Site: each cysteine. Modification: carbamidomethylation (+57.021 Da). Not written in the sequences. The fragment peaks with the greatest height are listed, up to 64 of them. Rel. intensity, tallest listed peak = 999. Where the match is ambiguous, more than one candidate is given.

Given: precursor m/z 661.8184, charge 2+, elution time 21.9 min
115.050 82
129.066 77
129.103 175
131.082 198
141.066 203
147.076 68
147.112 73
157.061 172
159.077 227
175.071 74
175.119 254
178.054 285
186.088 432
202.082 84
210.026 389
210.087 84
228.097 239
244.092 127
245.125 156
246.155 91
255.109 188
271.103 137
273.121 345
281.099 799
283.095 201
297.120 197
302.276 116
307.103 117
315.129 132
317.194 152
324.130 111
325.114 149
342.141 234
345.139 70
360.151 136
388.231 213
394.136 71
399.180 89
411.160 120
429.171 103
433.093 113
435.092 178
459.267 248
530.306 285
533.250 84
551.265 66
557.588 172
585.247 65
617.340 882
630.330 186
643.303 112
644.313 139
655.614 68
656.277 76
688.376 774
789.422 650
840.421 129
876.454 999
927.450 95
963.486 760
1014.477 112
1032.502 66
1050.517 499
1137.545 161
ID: GGASSSSTASAAAAAR
Match probability: 99%
Not ruled out: none
Elemental formula: C50H87N19O23; Precursor error: +0.0 ppm; Share of listed intensity explained: 62%; Source protein: Microtubule-associated protein EB1 (Esi_0107_0056, D7FHD5); Position in protein: 165-180; Organism: Ectocarpus siliculosus; Measured neutral mass: 1321.622 Da
What each peak is: 115.050 b2, 129.066 internal GA, 131.082 internal AS-CO, 141.066 internal AS-H2O, 147.076 internal SS-CO, 157.061 internal SS-H2O, 159.077 internal AS, 175.071 internal SS, 175.119 y1, 186.088 b3, 245.125 a4, 246.155 y2, 255.109 b4-H2O, 273.121 b4, 317.194 y3, 342.141 b5-H2O, 360.151 b5, 388.231 y4, 429.171 b6-H2O, 459.267 y5, 530.306 y6, 617.340 y7, 688.376 y8, 789.422 y9, 876.454 y10, 963.486 y11, 1032.502 y12-H2O, 1050.517 y12, 1137.545 y13

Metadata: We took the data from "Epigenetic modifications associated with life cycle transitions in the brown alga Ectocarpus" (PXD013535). The biological source of the sample is Ectocarpus siliculosus. Experimental condition: strain: Ec32; material: histones from isolated nuclei; extract: acid-extracted histones, SDS-PAGE gel band, protease digest. The proteins had been digested by trypsin. MS2 spectra: HCD, acquired on Q Exactive HF-X.